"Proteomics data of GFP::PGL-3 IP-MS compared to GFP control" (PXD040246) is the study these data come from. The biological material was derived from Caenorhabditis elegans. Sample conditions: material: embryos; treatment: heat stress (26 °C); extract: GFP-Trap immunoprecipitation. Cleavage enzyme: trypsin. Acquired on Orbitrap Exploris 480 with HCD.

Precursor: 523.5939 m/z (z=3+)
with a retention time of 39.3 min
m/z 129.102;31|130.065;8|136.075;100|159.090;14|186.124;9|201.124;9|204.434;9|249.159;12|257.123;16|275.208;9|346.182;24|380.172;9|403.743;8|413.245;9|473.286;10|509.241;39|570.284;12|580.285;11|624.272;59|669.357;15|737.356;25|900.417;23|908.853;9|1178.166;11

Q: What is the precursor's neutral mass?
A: 1567.760 Da. Working: subtract the proton mass 1.00728 from the m/z, then multiply by 3.

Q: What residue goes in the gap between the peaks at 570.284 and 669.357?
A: They sit 99.073 apart, and that matches valine (V) (residue mass 99.068).

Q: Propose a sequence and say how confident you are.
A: AGQAEIVYIDYGNR (confidence 0.99)

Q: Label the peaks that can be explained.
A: {"346.182": "y3+ +GNR", "509.241": "y4+ +Y", "624.272": "y5+ +D", "737.356": "y6+ +I", "900.417": "y7+ +Y", "257.123": "b3+ +AGQ", "570.284": "b6+ +AEI", "669.357": "b7+ +V", "136.075": "immonium Y"}